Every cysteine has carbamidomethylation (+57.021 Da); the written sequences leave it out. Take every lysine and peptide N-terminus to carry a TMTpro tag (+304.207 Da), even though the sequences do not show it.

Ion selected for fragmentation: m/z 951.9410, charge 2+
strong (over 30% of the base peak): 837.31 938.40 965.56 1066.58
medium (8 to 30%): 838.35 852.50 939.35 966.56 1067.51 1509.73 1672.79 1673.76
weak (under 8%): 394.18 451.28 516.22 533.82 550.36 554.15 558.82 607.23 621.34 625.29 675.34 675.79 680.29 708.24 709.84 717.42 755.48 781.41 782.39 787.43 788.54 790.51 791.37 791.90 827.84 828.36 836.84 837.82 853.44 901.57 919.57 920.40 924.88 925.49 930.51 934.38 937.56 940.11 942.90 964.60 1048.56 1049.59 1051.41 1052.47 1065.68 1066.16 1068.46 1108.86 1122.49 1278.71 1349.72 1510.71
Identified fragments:
394.18 y3
554.15 y4
607.23 y5-H2O
625.29 y5
680.29 b3
781.41 b4
782.39 b4 isotope
837.31 y7
852.50 b5
853.44 b5 isotope
937.56 a6
938.40 y8
939.35 y8 isotope
942.90 precursor-H2O++
965.56 b6
966.56 b6 isotope
1048.56 b7-H2O
1051.41 y9
1052.47 y9 isotope
1066.58 b7
1067.51 b7 isotope
1122.49 y10
1278.71 b9
1349.72 b10
1509.73 b11
1510.71 b11 isotope
1672.79 b12
1673.76 b12 isotope
Rank 1: M(ox)VETALTPDACYPD
Certainty: very high, 99%
Modified residues: oxidation on M1
Monoisotopic mass: 1901.8712 Da
Precursor error: -1.9 ppm
Cleavages seen: 9 of 13
Taxon: Homo sapiens
Order not fixed by the main ion series: M1-E3, P8-D9, P13-D14

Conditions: In terms of species, the sample is from Homo sapiens. Experimental condition: strain: Ramos; material: cells; extract: streptavidin enrichment of probe-labelled proteins (protein-directed ABPP); method: TMT multiplex, MS3, Orbitrap; multiplexed conditions: DMSO or competitors FWG-1A, FWG-1B, FWG-2A, FWG-2B (50 µM, 3 h) followed by alkyne probes FWG-3A, FWG-3B, FWG-4A, FWG-4B (10 µM, 1 h); fraction: 04. Proteolytic enzyme: trypsin. Fragmentation method: CID. Fragments were measured at unit resolution, so match them within 0.5 m/z.